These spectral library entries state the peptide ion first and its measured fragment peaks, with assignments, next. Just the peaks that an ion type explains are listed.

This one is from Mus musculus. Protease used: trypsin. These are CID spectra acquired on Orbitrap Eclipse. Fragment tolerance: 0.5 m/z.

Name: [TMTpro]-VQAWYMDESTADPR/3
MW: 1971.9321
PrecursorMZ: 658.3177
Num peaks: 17
272.20 63 y(2)
387.24 30 y(3)
458.19 16 y(4)
476.81 24 b(5)++
511.13 10 y(9)++
559.29 18 y(5)
603.26 8 b(3)
646.37 65 y(6)
758.34 10 b(10)++ or y(7)-NH3
785.00 100 b(11)-H2O++ or y(13)++
793.95 36 b(11)++
851.48 30 b(12)++
890.39 12 y(8)
952.43 9 b(5)
953.34 6 b(5) M+1
1021.30 8 y(9)
1083.58 7 b(6)
Certainty: high